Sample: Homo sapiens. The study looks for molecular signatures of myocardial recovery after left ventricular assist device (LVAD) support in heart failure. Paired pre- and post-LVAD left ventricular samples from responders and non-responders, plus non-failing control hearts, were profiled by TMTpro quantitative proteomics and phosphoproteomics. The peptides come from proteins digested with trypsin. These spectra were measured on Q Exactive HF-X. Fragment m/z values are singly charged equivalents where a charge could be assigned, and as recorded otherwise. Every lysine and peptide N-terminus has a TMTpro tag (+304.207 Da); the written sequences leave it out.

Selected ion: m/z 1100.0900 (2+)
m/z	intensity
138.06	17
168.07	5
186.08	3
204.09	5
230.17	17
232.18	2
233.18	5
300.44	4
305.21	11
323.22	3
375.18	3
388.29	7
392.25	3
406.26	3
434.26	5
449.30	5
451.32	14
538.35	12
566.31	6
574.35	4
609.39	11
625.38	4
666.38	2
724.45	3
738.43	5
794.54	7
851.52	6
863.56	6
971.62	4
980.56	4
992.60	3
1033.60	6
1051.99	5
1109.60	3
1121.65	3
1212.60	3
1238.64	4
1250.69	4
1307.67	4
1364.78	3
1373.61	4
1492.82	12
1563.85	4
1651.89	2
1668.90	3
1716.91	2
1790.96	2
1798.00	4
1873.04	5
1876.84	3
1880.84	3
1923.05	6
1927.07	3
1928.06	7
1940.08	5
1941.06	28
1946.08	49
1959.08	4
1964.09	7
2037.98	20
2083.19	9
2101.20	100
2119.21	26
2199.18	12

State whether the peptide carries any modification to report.
Yes, this peptide has phosphorylation on S3.

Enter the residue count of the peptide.
Number of residues: 11.

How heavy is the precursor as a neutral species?
The expression (m/z − 1.00728) × 2 evaluates to 2198.165 Da.

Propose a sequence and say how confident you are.
GKS(+79.97)EEELEASK (firm)

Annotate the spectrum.
305.21 is intact tag, 451.32 is y1, 538.35 is y2, 609.39 is y3, 738.43 is y4, 794.54 is b2, 851.52 is y5, 863.56 is b3-H3PO4, 980.56 is y6, 992.60 is b4-H3PO4, 1109.60 is y7, 1121.65 is b5-H3PO4, 1238.64 is y8, 1250.69 is b6-H3PO4, 1307.67 is y9-H3PO4, 1492.82 is b8-H3PO4, 1563.85 is b9-H3PO4, 2199.18 is parent

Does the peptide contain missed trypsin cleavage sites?
Missed sites: 1, after K2.

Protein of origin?
[F-actin]-monooxygenase MICAL3 (MICAL3, Q7RTP6), residues 975 to 985.